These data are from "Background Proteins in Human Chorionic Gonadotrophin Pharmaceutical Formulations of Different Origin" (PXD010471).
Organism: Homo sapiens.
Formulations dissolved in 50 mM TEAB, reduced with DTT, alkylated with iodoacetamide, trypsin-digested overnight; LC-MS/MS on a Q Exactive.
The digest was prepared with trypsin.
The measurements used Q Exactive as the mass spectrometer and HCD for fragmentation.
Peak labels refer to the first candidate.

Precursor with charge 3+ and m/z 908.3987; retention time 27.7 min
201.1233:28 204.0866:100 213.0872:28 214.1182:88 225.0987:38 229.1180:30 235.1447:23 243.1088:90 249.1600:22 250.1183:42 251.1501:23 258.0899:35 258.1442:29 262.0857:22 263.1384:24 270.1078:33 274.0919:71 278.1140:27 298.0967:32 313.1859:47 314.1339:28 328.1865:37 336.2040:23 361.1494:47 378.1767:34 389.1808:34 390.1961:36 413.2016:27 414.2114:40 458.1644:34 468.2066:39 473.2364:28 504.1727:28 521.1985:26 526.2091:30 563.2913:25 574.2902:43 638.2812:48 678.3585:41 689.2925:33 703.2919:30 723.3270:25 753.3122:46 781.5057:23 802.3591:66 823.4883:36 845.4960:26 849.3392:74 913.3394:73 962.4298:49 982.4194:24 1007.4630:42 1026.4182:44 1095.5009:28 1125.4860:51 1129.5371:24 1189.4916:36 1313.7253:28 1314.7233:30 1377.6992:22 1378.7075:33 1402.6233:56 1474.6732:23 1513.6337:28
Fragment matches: 390.1961 [y3], 638.2812 [y5], 753.3122 [y6], 913.3394 [y7], 1026.4182 [y8], 1189.4916 [y9], 243.1088 [b3], 521.1985 [b5], 258.1442 [y2-H2O], 473.2364 [y4-CH4SO], 962.4298 [y8-CH4SO], 1125.4860 [y9-CH4SO], 1513.6337 [y12-CH4SO], 849.3392 [y13-NH3++], 225.0987 [b3-H2O], 504.1727 [b5-NH3], 1129.5371 [b10-NH3], 328.1865 [int(DLV)], 414.2114 [int(YLH)], 526.2091 [int(HC(cam)EV)]
Top candidate: AGNYDLVYLHC(cam)EVYLC(cam)DTM(ox)NEK (90%)
Molecular formula: C117H175N29O40S3 | Monoisotopic mass: 2722.1713 Da | Share of listed intensity explained: 35% | Bond coverage: 8 of 21 | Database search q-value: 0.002 | Taxon: Homo sapiens | Residues the ladder does not order: A1-N3, Y4-D5, L6-V13, T18-M19, N20-K22